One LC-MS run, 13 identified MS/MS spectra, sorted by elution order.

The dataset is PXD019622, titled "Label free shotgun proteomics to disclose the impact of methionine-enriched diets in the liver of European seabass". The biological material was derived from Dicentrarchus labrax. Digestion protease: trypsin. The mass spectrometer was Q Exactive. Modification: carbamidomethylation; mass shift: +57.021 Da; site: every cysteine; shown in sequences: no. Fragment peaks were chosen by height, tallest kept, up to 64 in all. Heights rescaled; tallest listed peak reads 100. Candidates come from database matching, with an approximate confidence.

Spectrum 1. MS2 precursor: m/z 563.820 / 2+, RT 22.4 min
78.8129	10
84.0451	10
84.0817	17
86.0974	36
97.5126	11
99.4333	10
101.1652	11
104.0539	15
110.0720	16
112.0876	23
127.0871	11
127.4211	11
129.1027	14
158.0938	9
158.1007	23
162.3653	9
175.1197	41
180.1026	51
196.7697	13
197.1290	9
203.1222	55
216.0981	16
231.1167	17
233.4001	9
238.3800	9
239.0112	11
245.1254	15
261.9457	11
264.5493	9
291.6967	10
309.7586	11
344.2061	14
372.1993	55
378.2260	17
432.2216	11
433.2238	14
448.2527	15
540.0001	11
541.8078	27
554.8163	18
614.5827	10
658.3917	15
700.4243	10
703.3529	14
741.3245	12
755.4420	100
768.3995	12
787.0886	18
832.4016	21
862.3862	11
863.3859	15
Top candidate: TNRPPISVSR
How sure: almost certain, 99%
Not ruled out: none
Measured neutral mass: 1125.625 Da; Order not fixed by the main ion series: T1-N2, P5-I6, S7-S9
Peak labels:
ion	m/z
immonium L/I	86.0974
immonium R-NH3	112.0876
y(1)-NH3	158.0938
y(1)	175.1197
b(2)	216.0981
y(2)-NH3	245.1254
a(3)	344.2061
b(3)	372.1993
y(7)(2+)	378.2260
y(4)	448.2527
precursor-H2O(2+)	554.8163
y(6)	658.3917
y(7)	755.4420

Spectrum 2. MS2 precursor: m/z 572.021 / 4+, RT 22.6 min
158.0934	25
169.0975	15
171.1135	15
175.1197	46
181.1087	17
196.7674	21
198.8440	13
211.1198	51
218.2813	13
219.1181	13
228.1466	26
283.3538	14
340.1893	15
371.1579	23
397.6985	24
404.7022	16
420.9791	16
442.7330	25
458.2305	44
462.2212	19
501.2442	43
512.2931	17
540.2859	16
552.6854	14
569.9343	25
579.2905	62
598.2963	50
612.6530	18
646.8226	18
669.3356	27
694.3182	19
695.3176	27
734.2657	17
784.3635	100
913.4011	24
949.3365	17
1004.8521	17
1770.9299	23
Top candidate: ARPSADADEGPPRRDDAFGER
How sure: highly likely, 90%
Not ruled out: none
Measured neutral mass: 2284.055 Da; Order not fixed by the main ion series: A1-R2, P3-D6, G10-D15, A17-E20
Peak labels:
ion	m/z
y(1)-NH3	158.0934
y(1)	175.1197
b(2)-NH3	211.1198
b(2)	228.1466
internal PSAD	371.1579
y(12)(3+)	458.2305
y(13)(3+)	501.2442
y(5)	579.2905
b(6)	598.2963
b(7)	669.3356
y(6)	694.3182
b(8)	784.3635
b(9)	913.4011

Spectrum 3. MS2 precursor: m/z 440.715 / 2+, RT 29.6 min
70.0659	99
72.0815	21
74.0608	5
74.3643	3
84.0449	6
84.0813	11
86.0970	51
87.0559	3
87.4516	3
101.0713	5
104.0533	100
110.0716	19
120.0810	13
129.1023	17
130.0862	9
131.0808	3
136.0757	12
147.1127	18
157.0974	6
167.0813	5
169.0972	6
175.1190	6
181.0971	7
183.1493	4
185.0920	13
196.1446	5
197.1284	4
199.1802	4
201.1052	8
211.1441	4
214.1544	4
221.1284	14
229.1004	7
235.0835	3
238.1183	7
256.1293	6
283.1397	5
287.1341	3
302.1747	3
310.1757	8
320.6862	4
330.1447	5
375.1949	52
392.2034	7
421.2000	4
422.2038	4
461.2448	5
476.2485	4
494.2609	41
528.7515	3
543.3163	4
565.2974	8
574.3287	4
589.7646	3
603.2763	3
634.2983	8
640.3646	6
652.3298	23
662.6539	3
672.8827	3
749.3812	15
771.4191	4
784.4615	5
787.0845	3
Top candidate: MPSAPSYK
How sure: almost certain, 99%
Not ruled out: none
Measured neutral mass: 879.415 Da; Order not fixed by the main ion series: P5-S6
Peak labels:
ion	m/z
immonium P	70.0659
immonium K-NH3	84.0813
immonium M	104.0533
y(1)-H2O	129.1023
y(1)-NH3	130.0862
immonium Y	136.0757
y(1)	147.1127
internal PS-CO	157.0974
internal PS-H2O	167.0813
internal AP	169.0972
internal PS	185.0920
a(2)	201.1052
b(2)	229.1004
internal PSA-H2O	238.1183
internal PSA	256.1293
y(2)	310.1757
y(7)(2+)	375.1949
y(4)-H2O	476.2485
y(4)	494.2609
y(5)	565.2974
internal PSAPSY	603.2763
y(6)	652.3298
y(7)	749.3812

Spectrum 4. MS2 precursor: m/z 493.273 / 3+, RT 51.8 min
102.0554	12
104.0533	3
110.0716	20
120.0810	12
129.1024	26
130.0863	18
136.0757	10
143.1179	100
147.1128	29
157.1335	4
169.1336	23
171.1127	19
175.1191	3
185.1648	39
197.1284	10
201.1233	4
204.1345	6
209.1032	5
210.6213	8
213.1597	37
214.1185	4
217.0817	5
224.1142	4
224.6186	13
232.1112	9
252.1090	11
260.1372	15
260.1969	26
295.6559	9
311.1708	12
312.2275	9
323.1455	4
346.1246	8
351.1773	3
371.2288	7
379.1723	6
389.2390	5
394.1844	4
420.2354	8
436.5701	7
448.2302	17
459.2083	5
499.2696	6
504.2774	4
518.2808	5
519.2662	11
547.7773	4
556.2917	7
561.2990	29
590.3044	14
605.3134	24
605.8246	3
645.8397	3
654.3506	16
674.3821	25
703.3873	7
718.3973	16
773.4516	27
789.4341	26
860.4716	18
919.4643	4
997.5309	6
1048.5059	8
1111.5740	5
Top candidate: GLPVNHAALSEELK
How sure: almost certain, 99%
Not ruled out: none
Measured neutral mass: 1476.797 Da; Order not fixed by the main ion series: G1-L2
Peak labels:
ion	m/z
immonium E	102.0554
immonium H	110.0716
y(1)-H2O	129.1024
y(1)-NH3	130.0863
a(2)	143.1179
y(1)	147.1128
internal PV-CO	169.1336
b(2)	171.1127
internal PV	197.1284
internal LS	201.1233
internal HA	209.1032
internal VN	214.1185
internal SE	217.0817
internal NH-CO	224.1142
internal NH	252.1090
y(2)	260.1969
internal PVN	311.1708
internal NHA	323.1455
internal SEE	346.1246
internal VNH	351.1773
y(3)-H2O	371.2288
y(3)	389.2390
internal NHAA	394.1844
y(12)(3+)	436.5701
internal PVNH	448.2302
internal LSEE	459.2083
y(9)(2+)	499.2696
y(4)	518.2808
internal PVNHA	519.2662
y(10)-NH3(2+)	547.7773
y(10)(2+)	556.2917
internal PVNHAA	590.3044
y(5)	605.3134
y(11)(2+)	605.8246
y(12)-NH3(2+)	645.8397
y(12)(2+)	654.3506
y(6)	718.3973
y(7)	789.4341
y(8)	860.4716
y(9)	997.5309
y(10)	1111.5740
Likely interfering peptide: LVVLGSGGVGK, charge 2, m/z 493.31; its peaks: y(2) 204.1345, b(2) 213.1597, b(3) 312.2275, y(6) 504.2774, y(7) 561.2990, y(8) 674.3821, y(9) 773.4516

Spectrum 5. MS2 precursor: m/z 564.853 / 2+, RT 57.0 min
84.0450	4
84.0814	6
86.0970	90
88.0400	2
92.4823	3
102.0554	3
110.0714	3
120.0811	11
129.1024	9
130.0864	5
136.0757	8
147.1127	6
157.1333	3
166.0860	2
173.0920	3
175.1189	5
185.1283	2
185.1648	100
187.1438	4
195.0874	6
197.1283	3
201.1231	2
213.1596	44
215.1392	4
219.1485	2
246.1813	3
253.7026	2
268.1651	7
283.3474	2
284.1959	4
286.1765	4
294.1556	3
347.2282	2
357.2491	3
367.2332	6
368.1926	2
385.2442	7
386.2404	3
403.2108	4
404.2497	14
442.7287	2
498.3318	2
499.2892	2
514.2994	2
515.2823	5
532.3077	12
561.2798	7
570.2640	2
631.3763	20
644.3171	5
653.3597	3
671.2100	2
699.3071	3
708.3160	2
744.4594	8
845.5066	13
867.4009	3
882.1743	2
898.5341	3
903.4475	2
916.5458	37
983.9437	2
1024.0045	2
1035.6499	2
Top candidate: VIATLVQGTVK
How sure: almost certain, 99%
Not ruled out: none
Measured neutral mass: 1127.691 Da; Order not fixed by the main ion series: V1-I2
Peak labels:
ion	m/z
immonium Q-NH3	84.0450
immonium K-NH3	84.0814
immonium L/I	86.0970
y(1)-H2O	129.1024
y(1)-NH3	130.0864
y(1)	147.1127
internal IA-CO	157.1333
internal AT	173.0920
internal IA	185.1283
a(2)	185.1648
internal TL-CO	187.1438
internal TL-H2O	197.1283
internal TV	201.1231
b(2)	213.1596
internal TL	215.1392
y(2)	246.1813
internal IAT-H2O	268.1651
b(3)	284.1959
internal IAT	286.1765
y(3)	347.2282
a(4)	357.2491
b(4)-H2O	367.2332
b(4)	385.2442
y(4)-H2O	386.2404
y(4)	404.2497
b(5)	498.3318
y(5)-H2O	514.2994
y(5)-NH3	515.2823
y(5)	532.3077
y(6)	631.3763
y(7)	744.4594
y(8)	845.5066
y(9)-H2O	898.5341
y(9)	916.5458

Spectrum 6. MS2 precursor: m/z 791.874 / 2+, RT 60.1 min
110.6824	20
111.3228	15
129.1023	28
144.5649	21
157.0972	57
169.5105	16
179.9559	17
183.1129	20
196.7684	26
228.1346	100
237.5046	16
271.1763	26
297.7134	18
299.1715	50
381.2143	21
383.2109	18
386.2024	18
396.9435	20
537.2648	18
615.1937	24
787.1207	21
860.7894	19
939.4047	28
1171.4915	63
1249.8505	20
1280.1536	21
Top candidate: GVAAITMDEEYQQK
How sure: highly likely, 90%
Not ruled out: none
Measured neutral mass: 1581.733 Da; Order not fixed by the main ion series: G1-V2, T6-M7, D8-K14
Peak labels:
ion	m/z
a(2)	129.1023
b(2)	157.0972
b(3)	228.1346
a(4)	271.1763
b(4)	299.1715
y(3)-NH3	386.2024
y(7)	939.4047
y(9)	1171.4915

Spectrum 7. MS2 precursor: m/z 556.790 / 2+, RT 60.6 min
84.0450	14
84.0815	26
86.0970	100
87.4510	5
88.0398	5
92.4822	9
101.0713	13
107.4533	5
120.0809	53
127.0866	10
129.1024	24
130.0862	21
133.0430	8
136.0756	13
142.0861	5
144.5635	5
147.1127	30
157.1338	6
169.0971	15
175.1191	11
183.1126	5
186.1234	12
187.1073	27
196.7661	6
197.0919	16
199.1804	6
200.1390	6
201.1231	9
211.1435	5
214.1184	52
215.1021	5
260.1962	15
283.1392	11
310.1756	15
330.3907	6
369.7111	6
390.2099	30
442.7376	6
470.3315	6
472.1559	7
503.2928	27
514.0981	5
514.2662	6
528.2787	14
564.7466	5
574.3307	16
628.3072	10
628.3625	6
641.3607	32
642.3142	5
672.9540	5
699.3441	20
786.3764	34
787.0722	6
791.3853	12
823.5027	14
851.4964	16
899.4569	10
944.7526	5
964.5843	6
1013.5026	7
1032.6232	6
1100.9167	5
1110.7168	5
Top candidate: VNLSANGFYK
How sure: almost certain, 99%
Not ruled out: none
Measured neutral mass: 1111.565 Da; Order not fixed by the main ion series: G7-F8
Peak labels:
ion	m/z
immonium K-NH3	84.0815
immonium L/I	86.0970
immonium F	120.0809
y(1)-H2O	129.1024
y(1)-NH3	130.0862
immonium Y	136.0756
y(1)	147.1127
internal LS-H2O	183.1126
a(2)	186.1234
b(2)-NH3	197.0919
internal LS	201.1231
b(2)	214.1184
y(2)	310.1756
y(4)	514.2662
y(5)	628.3072
y(6)	699.3441
y(7)	786.3764
y(8)	899.4569
y(9)	1013.5026

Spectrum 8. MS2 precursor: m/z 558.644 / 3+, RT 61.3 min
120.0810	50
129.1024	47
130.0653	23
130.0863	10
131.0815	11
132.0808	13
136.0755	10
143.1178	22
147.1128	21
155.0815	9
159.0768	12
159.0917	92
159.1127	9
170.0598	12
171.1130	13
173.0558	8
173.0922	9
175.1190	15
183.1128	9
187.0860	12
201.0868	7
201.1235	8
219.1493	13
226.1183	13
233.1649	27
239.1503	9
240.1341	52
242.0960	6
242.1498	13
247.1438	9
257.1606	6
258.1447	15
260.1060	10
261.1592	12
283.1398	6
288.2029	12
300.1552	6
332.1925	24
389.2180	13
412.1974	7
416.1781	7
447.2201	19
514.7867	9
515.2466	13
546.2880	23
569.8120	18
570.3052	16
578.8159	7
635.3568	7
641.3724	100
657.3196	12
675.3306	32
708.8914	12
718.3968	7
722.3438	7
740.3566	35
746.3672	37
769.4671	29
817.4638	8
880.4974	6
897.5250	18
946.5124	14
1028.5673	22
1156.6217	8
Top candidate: ASVFIQMQKPNAAIR
How sure: almost certain, 99%
Not ruled out: none
Measured neutral mass: 1672.910 Da; Order not fixed by the main ion series: A1-S2, P10-A13
Peak labels:
ion	m/z
immonium F	120.0810
a(2)	131.0815
b(2)	159.0768
y(1)	175.1190
b(3)-H2O	240.1341
b(3)	258.1447
internal PNA	283.1398
y(2)	288.2029
internal FIQ	389.2180
y(9)(2+)	514.7867
y(10)-NH3(2+)	570.3052
y(10)(2+)	578.8159
y(11)(2+)	635.3568
y(6)	641.3724
y(12)(2+)	708.8914
y(7)	769.4671
y(8)-NH3	880.4974
y(8)	897.5250
y(9)	1028.5673
y(10)	1156.6217

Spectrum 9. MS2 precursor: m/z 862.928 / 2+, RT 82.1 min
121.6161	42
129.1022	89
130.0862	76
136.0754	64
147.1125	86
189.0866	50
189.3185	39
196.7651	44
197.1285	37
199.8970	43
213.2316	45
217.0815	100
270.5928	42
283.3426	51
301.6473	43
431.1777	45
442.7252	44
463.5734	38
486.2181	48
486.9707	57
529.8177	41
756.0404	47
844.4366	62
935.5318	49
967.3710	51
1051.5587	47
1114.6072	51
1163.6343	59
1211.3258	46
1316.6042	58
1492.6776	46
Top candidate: SEVDMLDIRQEYVK
How sure: highly likely, 90%
Not ruled out: none
Measured neutral mass: 1723.841 Da; Order not fixed by the main ion series: S1-E2, V3-D4, L6-D7, I8-E11, Y12-V13
Peak labels:
ion	m/z
y(1)-H2O	129.1022
y(1)-NH3	130.0862
immonium Y	136.0754
y(1)	147.1125
a(2)	189.0866
b(2)	217.0815
b(4)	431.1777
y(7)	935.5318
y(9)	1163.6343
b(11)	1316.6042

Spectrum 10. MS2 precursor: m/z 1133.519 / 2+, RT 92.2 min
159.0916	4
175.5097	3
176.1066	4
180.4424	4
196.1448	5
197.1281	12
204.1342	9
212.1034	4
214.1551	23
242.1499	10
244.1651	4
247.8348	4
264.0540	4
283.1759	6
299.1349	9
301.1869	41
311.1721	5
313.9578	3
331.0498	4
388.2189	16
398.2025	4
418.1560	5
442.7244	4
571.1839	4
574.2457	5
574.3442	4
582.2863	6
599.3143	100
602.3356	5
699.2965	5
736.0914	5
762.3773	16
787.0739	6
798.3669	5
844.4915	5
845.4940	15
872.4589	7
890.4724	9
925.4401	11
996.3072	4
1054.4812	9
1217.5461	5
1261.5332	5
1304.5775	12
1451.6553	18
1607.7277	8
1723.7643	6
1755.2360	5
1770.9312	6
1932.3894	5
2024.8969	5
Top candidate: QISSQDGVFSYEYYPNSPGK
How sure: almost certain, 99%
Not ruled out: none
Measured neutral mass: 2265.023 Da; Order not fixed by the main ion series: Q1-I2, S3-D6, G7-V8, P15-N16, G19-K20
Peak labels:
ion	m/z
y(2)	204.1342
internal PN	212.1034
a(2)	214.1551
b(2)	242.1499
y(3)-H2O	283.1759
internal PNS	299.1349
y(3)	301.1869
b(3)-H2O	311.1721
y(4)	388.2189
b(4)-H2O	398.2025
internal SSQD	418.1560
y(6)-NH3	582.2863
y(6)	599.3143
b(7)-NH3	699.2965
y(7)	762.3773
b(8)-NH3	798.3669
y(8)	925.4401
y(9)	1054.4812
y(10)	1217.5461
y(11)	1304.5775
y(12)	1451.6553
y(14)	1607.7277
y(18)	2024.8969

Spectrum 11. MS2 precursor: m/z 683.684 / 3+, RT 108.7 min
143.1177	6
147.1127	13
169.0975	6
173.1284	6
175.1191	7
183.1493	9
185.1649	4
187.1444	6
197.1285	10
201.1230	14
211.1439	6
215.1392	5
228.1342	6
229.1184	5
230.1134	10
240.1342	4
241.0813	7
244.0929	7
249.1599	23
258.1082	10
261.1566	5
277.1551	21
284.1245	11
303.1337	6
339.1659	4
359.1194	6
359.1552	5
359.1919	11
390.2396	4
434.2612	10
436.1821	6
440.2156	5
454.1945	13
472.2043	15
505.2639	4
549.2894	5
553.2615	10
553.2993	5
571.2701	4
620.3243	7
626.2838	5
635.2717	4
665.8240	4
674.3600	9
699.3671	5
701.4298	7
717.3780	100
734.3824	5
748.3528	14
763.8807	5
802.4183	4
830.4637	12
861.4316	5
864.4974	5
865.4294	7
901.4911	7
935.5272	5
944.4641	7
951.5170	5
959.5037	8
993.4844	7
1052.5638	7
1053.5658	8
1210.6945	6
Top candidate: LYLDQDLTQELPADSTVK
How sure: almost certain, 99%
Not ruled out: none
Measured neutral mass: 2048.030 Da; Order not fixed by the main ion series: L1-Y2, Q5-D6, T8-Q9, S15-V17
Peak labels:
ion	m/z
y(1)	147.1127
internal PA	169.0975
internal TV-CO	173.1284
internal LP-CO	183.1493
internal LT-CO	187.1444
internal LT-H2O	197.1285
internal TV	201.1230
internal LP	211.1439
internal LT	215.1392
internal LD	229.1184
internal TQ	230.1134
internal DQ	244.0929
a(2)	249.1599
internal QE	258.1082
b(2)	277.1551
internal PAD	284.1245
internal DQD	359.1194
internal TQE	359.1552
y(7)(2+)	359.1919
b(3)	390.2396
y(4)	434.2612
internal LDQD	472.2043
b(4)	505.2639
y(5)	549.2894
internal PADSTV	571.2701
y(6)	620.3243
y(7)-H2O	699.3671
y(7)	717.3780
b(6)	748.3528
y(14)-H2O(2+)	763.8807
y(8)	830.4637
b(7)	861.4316
b(8)-H2O	944.4641
y(9)	959.5037

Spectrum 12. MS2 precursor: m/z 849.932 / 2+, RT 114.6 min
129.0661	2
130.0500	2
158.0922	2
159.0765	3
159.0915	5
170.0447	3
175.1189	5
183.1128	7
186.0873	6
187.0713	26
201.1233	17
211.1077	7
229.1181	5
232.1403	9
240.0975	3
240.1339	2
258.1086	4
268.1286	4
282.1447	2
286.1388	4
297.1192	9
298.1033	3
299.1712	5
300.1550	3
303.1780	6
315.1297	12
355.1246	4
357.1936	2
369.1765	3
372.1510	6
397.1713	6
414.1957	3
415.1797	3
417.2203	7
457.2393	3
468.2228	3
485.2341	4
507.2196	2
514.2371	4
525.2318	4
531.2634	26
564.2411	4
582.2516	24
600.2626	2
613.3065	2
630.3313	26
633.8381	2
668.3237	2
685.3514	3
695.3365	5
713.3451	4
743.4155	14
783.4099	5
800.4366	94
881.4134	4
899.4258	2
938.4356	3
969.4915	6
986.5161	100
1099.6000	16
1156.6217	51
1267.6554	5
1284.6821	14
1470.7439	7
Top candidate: EVGEQGLWGLVNNAGR
How sure: almost certain, 99%
Not ruled out: none
Measured neutral mass: 1697.849 Da; Order not fixed by the main ion series: E1-V2
Peak labels:
ion	m/z
internal AG	129.0661
y(1)-NH3	158.0922
internal GE-CO	159.0765
immonium W	159.0915
y(1)	175.1189
internal QG	186.0873
internal GE	187.0713
a(2)	201.1233
b(2)-H2O	211.1077
b(2)	229.1181
y(2)	232.1403
internal EQ-H2O	240.0975
internal EQ	258.1086
b(3)-H2O	268.1286
b(3)	286.1388
internal GEQ-H2O	297.1192
internal QGL	299.1712
y(3)	303.1780
internal GEQ	315.1297
internal GLW	357.1936
internal GEQG	372.1510
b(4)-H2O	397.1713
internal VGEQ	414.1957
b(4)	415.1797
y(4)	417.2203
y(5)-NH3	514.2371
b(5)-H2O	525.2318
y(5)	531.2634
b(6)-H2O	582.2516
b(6)	600.2626
y(6)-NH3	613.3065
y(6)	630.3313
a(7)	685.3514
b(7)-H2O	695.3365
b(7)	713.3451
y(7)	743.4155
y(8)-NH3	783.4099
y(8)	800.4366
b(8)-H2O	881.4134
b(8)	899.4258
b(9)-H2O	938.4356
y(9)-NH3	969.4915
y(9)	986.5161
y(10)	1099.6000
y(11)	1156.6217
y(12)-NH3	1267.6554
y(12)	1284.6821
y(14)	1470.7439

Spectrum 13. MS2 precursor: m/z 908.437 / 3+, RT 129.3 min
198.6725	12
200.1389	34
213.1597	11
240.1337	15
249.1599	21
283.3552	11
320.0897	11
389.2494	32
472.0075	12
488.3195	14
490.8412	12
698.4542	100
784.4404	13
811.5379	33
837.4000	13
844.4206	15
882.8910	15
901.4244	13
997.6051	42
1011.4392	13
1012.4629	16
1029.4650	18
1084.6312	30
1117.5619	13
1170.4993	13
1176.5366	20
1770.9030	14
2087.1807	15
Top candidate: NIFSHDVSEFGM[Oxidation]DGSSGELPLVTIR
How sure: highly likely, 90%
Not ruled out: none
Measured neutral mass: 2722.289 Da; Order not fixed by the main ion series: N1-E9, G11-S15, G17-E18, P20-L21, T23-R25
Peak labels:
ion	m/z
a(2)	200.1389
internal LV	213.1597
internal GM[Oxidation]D	320.0897
y(3)	389.2494
y(4)	488.3195
y(6)	698.4542
y(7)	811.5379
y(9)	997.6051
b(9)-H2O	1011.4392
b(9)	1029.4650
y(10)	1084.6312
b(10)	1176.5366